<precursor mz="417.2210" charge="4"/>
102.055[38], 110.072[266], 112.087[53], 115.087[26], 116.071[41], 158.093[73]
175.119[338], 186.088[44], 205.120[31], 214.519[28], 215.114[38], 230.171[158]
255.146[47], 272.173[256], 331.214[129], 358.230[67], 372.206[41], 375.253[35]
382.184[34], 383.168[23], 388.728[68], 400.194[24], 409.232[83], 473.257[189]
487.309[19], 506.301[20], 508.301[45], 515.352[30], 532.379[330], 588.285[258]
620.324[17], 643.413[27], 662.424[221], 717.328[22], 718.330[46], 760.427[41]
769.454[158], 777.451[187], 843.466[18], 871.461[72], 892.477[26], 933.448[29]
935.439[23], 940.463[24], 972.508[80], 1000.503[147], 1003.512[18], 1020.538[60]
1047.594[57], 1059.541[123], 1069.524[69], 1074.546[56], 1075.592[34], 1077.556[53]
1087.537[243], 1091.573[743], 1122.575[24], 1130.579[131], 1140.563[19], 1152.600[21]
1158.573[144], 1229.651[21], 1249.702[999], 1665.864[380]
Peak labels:
  175.119 y1
  272.173 y2
  409.232 y3
  205.120 y3(2+)
  508.301 y4
  372.206 b4(2+)
  871.461 b5
  1000.503 b6
  1087.537 b7
  1158.573 b8
  158.093 y1-NH3
  255.146 y2-NH3
  1069.524 b7-H2O
  1140.563 b8-H2O
  620.324 b9-H2O(2+)
  843.466 a5
  972.508 a6
  1059.541 a7
  1130.579 a8
  1665.864 p
  382.184 RNE-H2O internal
  400.194 RNE internal
  102.055 immonium E
  110.072 immonium H
  112.087 immonium R-NH3
  230.171 cleaved tag
Top hit: [+229.1629]-NRNEQESAVHPR - 99%
Modifications: a TMT 6/10/11-plex tag on the N-terminus; Formula: C65[13C]4H113N24[15N]O23; Precursor mass error: +0.2 ppm; Share of listed intensity explained: 41%; Cleavages seen: 8 of 11; Source protein: Drebrin-like protein (DBNL, Q9UJU6); Species: Homo sapiens; Order not fixed by the main ion series: N1-E4

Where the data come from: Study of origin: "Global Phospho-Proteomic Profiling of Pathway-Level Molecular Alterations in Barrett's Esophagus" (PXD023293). Species: Homo sapiens. Experimental condition: material: esophageal biopsy; multiplexed: Barrett's esophagus, paired adjacent normal and non-Barrett's control biopsies. Digested with trypsin. Which instrument? Q Exactive HF-X. Peaks come from MaxQuant's processed lists, in which most multiply charged fragments are given as 1+.